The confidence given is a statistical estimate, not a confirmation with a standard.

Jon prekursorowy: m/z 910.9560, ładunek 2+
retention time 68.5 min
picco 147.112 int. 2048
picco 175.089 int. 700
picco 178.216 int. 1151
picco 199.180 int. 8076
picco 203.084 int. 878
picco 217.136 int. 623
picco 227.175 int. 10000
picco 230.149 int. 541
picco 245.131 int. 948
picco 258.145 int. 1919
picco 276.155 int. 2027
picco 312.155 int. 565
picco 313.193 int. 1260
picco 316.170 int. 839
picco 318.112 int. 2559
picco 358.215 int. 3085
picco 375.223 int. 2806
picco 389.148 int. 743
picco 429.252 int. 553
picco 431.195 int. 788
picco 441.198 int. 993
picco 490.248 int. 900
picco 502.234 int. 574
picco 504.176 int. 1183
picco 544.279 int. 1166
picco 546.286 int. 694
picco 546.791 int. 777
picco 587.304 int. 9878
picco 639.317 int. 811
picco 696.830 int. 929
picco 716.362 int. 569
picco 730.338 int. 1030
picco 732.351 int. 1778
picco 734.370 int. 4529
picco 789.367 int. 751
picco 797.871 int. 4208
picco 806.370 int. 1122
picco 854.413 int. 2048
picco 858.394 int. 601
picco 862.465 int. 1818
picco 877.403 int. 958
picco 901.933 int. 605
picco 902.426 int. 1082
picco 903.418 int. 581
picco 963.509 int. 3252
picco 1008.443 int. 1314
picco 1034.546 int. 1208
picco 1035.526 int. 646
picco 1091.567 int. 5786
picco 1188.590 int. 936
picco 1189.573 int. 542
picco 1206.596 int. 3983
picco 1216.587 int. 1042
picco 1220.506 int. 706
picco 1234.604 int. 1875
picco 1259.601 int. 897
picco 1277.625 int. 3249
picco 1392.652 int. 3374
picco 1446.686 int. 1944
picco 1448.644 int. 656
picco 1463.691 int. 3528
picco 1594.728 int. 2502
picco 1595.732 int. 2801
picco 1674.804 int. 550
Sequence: ILMADADGATKFPDVEK
Confidence: very high
Mods: none; Elemental formula: C80H129N19O27S; Error: -2.8 ppm; Intensity explained: 90%; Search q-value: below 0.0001; Source protein: Dolichyl-phosphate beta-glucosyltransferase (ALG5, Q9Y673); Protein positions: 159-175; Organism: Homo sapiens; Order not shown by the fragments: none
Annotated peaks: 147.11 y1; 276.16 y2; 375.22 y3; 490.25 y4; 587.30 y5; 734.37 y6; 862.47 y7; 963.51 y8; 1034.55 y9; 1091.57 y10; 546.29 y10^2+; 1206.60 y11; 1277.63 y12; 639.32 y12^2+; 1392.65 y13; 696.83 y13^2+; 1463.69 y14; 732.35 y14^2+; 1594.73 y15; 797.87 y15^2+; 854.41 y16^2+; 227.18 b2; 358.22 b3; 429.25 b4; 544.28 b5; 730.34 b7; 858.39 b9; 1234.60 b12; 1446.69 b14; 1674.80 b16; 258.15 y2-H2O; 716.36 y6-H2O; 1188.59 y11-H2O; 1189.57 y11-NH3; 789.37 y15-NH3^2+; 1216.59 b12-H2O; 199.18 a2; 175.09 int. MA-CO; 203.08 int. MA; 217.14 int. LM-CO; 230.15 int. TK; 245.13 int. LM; 312.16 int. PDV; 316.17 int. LMA; 318.11 int. MAD; 389.15 int. MADA; 431.20 int. LMAD; 441.20 int. PDVE; 546.79 y10^2+ isotope; 1595.73 y15 isotope

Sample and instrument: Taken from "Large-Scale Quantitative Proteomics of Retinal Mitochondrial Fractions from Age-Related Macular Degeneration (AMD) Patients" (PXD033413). Sample from Homo sapiens. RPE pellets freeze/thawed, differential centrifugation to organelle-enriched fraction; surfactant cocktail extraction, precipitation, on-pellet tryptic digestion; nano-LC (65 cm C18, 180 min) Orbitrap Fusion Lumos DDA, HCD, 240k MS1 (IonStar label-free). Sample conditions: material: retinal pigment epithelium, organelle-enriched fraction; clinical group: early AMD (Minnesota Grading System stage 2). The proteins had been digested by trypsin. Instrument = Orbitrap Fusion Lumos.